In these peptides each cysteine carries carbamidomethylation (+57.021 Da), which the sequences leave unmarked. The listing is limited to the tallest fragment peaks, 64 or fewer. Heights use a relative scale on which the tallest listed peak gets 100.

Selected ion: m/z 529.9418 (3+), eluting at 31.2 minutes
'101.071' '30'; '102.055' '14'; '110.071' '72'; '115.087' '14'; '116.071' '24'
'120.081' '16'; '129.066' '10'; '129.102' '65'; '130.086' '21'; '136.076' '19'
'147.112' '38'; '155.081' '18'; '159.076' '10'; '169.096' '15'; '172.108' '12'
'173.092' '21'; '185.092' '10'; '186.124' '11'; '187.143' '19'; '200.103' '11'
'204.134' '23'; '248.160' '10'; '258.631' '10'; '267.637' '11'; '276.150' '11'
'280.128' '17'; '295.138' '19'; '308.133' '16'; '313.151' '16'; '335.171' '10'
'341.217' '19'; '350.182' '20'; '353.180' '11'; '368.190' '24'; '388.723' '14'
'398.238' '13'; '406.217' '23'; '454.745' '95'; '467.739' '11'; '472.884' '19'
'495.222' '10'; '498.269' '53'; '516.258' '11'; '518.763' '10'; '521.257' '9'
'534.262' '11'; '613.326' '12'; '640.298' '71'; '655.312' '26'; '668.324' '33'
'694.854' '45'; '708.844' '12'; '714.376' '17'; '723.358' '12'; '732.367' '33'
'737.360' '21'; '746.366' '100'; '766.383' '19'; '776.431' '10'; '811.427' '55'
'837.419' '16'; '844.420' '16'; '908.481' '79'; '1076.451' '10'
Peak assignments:
- y1+, 147.112
- y3+, 341.217
- y4+, 398.238
- y6+, 613.326
- y7+, 714.376
- y8+, 811.427
- y8++, 406.217
- y9+, 908.481
- y9++, 454.745
- y14++, 694.854
- b2+, 200.103
- b4+, 368.190
- y1-H2O+, 129.102
- y1-NH3+, 130.086
- b3-NH3+, 280.128
- b4-H2O+, 350.182
- b6-H2O+, 534.262
- a1+, 101.071
- a2+, 172.108
- internal PSQ-H2O, 295.138
- internal PSQ, 313.151
- internal PAPS, 353.180
Rank 1: QAPAPSQPPTSQGPPK
Match probability: 99%
Mods: none
Precursor mass error: -1.1 ppm
Share of listed intensity explained: 43%
Bonds covered: 9 of 15
Species: Homo sapiens
Precursor neutral mass: 1586.804 Da

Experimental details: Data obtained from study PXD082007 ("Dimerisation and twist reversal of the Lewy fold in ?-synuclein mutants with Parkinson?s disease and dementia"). Source organism: Homo sapiens. Experimental condition: material: brain; extract: sarkosyl-insoluble fraction; method: label-free LC-MS/MS, Q Exactive Plus. For digestion, trypsin was used. Tandem mass spectra were obtained by HCD.